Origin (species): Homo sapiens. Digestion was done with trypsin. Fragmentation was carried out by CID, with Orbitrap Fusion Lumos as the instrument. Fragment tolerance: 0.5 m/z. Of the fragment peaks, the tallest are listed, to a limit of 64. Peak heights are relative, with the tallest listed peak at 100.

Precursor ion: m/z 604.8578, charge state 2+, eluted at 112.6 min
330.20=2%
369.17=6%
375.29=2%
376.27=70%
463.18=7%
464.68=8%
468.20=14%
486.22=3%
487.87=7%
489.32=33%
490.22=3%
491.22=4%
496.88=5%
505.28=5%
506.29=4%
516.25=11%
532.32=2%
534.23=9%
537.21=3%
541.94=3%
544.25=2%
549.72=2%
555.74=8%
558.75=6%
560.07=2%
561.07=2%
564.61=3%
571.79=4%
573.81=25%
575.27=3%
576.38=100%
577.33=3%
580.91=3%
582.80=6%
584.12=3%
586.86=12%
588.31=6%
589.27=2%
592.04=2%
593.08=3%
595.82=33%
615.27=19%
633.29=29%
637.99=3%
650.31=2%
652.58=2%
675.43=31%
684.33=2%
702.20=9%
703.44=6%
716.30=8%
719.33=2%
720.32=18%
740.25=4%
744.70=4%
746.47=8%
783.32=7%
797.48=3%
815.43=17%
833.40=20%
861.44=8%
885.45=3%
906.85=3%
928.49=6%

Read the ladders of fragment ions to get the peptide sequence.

Charge 2+ and m/z 604.8578 put the neutral mass of the precursor at 1207.701 Da.

In the y series, reading runs from the C-terminus and begins at water plus a proton (19.018):
y1 376.27: +357.25 = K(+229.16)
y2 489.32: +113.05 = L/I
y3 576.38: +87.06 = S
y4 675.43: +99.05 = V
y5 746.47: +71.04 = A
y6 861.44: +114.97 = D
The whole peptide (MH+) lies 347.27 above the last y ion, matching a gap, not read here

With a proton (1.007) as the starting point, the b ladder from the N-terminus reads:
b 463.18: +462.17 = a gap, not read here
b 534.23: +71.05 = A
b 633.29: +99.06 = V
b 720.32: +87.03 = S
b 833.40: +113.08 = L/I
Interval from the last b ion to the full peptide (MH+ less H2O): 357.30 = K(+229.16)

Result: {347.27}DAVSLK[TMT6plex], incomplete where a mass is shown. L is written for L/I.

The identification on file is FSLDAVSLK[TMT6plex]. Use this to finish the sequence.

347.27: FSL, 347.185 by calculation
Whole peptide: calculated 1207.702 Da, measured 1207.701.

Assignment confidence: 99%
Ion assignments: 576.38: y3, 376.27: y1, 489.32: y2, 595.82: precursor-18(2+), 675.43: y4, 633.29: b6, 833.40: b8, 615.27: b6-18, 720.32: b7, 815.43: b8-18, 516.25: b5-18, 534.23: b5, 746.47: y5, 861.44: y6, 463.18: b4, 577.33: y3+i, 490.22: y2+i, 330.20: b3-18